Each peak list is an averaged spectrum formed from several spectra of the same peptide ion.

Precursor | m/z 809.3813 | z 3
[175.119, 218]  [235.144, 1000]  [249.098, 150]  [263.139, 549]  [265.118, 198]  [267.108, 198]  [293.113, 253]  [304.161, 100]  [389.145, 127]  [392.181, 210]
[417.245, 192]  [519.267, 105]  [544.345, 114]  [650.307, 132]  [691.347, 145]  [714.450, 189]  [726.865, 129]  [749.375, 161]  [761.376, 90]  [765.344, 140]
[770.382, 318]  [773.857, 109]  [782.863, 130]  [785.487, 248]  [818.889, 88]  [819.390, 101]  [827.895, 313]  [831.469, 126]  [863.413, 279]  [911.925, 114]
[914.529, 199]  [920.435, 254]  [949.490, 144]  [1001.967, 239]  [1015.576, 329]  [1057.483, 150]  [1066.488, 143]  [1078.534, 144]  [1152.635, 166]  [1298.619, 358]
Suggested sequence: VYEY(me)NADSASC(cam)HTEAGLI(me)LER 0.99
PTMs: methylation on Y4, carbamidomethylation on C11 and methylation on I18; Elemental formula: C104H160N28O37S; Monoisotopic mass: 2425.1220 Da; Intensity explained: 65%; Cleavages seen: 11 of 20; Source protein: Bifunctional glutathionylspermidine synthetase/amidase (gss, P0AES0); Taxon: Escherichia coli
Matched peaks: a2 235.144 | b2 263.139 | y9 1015.576 | y14-H2O^2 770.382 | y15-H2O^2 827.895 | y16-H2O^2 863.413 | y17-H2O^2 920.435 | internal YE 293.113 | y7 785.487 | y1 175.119 | b3 392.181 | y8 914.529 | internal YE-CO 265.118 | y3 417.245 | y6 714.450 | y10 1152.635 | y12-H2O^2 691.347 | y13-H2O^2 726.865 | y4 544.345 | y2 304.161

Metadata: The specimen is from Escherichia coli. How were the ions fragmented? By HCD.